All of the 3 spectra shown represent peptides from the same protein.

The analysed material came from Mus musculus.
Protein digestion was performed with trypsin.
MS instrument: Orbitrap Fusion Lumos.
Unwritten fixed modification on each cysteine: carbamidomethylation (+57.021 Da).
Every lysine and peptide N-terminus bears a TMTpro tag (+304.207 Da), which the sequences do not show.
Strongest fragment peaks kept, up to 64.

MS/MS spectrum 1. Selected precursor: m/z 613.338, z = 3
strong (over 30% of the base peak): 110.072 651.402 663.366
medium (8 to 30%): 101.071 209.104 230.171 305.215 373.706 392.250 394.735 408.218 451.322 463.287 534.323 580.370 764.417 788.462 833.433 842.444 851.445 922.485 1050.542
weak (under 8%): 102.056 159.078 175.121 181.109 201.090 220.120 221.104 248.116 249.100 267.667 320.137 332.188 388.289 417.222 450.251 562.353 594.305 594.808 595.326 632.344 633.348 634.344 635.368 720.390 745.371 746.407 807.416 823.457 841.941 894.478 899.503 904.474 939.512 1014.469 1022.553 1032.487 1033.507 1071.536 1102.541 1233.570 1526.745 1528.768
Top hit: SAAETSAQHAEK, probability 99%
Ion assignments:
H immonium: 110.072
y3: 651.402
b4: 663.366
y2: 580.370
y1: 451.322
b3: 534.323
y4: 788.462
b6-H2O: 833.433
b7: 922.485
b8: 1050.542
b6: 851.445
b2: 463.287
b5: 764.417
Q immonium: 101.071
intact tag: 305.215
y4^2+: 394.735
b1: 392.250
int HA: 209.104
b7-H2O: 904.474
E immonium: 102.056
b5-H2O: 746.407
y2-H2O: 562.353
a8: 1022.553
int HA-CO: 181.109
a4: 635.368
int SA: 159.078
y5-NH3: 899.503
b9^2+: 594.305
y5-NH3^2+: 450.251
b8-NH3: 1033.507
a6: 823.457
int AE: 201.090

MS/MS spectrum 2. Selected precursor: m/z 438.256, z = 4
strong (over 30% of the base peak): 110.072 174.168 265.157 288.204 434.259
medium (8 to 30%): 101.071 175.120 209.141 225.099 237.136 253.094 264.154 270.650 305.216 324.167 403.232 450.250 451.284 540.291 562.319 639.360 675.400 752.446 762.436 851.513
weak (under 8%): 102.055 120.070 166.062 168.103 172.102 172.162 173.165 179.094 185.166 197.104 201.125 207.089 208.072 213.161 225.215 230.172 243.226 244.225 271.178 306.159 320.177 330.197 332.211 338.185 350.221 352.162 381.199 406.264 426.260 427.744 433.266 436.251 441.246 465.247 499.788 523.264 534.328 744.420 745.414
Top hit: EQLSHVLVHDIR, probability 99%
Ion assignments:
H immonium: 110.072
y2: 288.204
b1: 434.259
int SH: 225.099
y6: 752.446
b2: 562.319
y1: 175.120
y3: 403.232
y7: 851.513
y5: 639.360
b5^2+: 450.250
b4: 762.436
y4: 540.291
y4^2+: 270.650
int SHV: 324.167
intact tag: 305.216
Q immonium: 101.071
int HV-CO: 209.141
int HV: 237.136
int HD: 253.094
b3: 675.400
a1: 406.264
b5-H2O^2+: 441.246
E immonium: 102.055
b4-H2O: 744.420
a2: 534.328
int SH-CO: 197.104
b6^2+: 499.788
int LVHD: 465.247
b4-NH3: 745.414
int SH-H2O: 207.089
int LS: 201.125
y8^3+: 330.197
int HVL: 350.221
int VL-CO: 185.166
int LSH: 338.185
y2-NH3: 271.178
int SHV-H2O: 306.159
y4-NH3: 523.264
y7^2+: 426.260
int VL: 213.161
int VHD: 352.162

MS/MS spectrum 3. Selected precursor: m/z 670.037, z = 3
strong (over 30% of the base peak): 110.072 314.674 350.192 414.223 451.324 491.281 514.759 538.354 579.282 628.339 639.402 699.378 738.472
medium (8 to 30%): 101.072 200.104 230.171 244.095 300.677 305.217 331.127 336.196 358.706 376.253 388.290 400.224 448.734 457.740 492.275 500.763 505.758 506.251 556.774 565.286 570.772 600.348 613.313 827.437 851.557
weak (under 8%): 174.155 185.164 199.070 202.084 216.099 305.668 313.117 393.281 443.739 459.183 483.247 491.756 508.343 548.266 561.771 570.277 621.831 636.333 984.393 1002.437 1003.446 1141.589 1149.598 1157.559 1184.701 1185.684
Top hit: ADHAQSNEIVTSK, probability 99%
Ion assignments:
b3^2+: 314.674
b2: 491.281
y3: 639.402
b8^2+: 579.282
b5^2+: 414.223
b3: 628.339
b4^2+: 350.192
y4: 738.472
y2: 538.354
H immonium: 110.072
b4: 699.378
y1: 451.324
b7^2+: 514.759
b6^2+: 457.740
b7-NH3^2+: 506.251
b6-H2O^2+: 448.734
b7-H2O^2+: 505.758
b8-NH3^2+: 570.772
a3: 600.348
Q immonium: 101.072
intact tag: 305.217
b1: 376.253
y5: 851.557
b5: 827.437
int SNE: 331.127
int NE: 244.095
int AQ: 200.104
b8-H2O^2+: 570.277
int SN: 202.084
int QS: 216.099
b8: 1157.559
int QSNE: 459.183
int SNE-H2O: 313.117
b3-H2O^2+: 305.668

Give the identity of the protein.
480-kDa ankyrinG (Ank3, W6PPR4).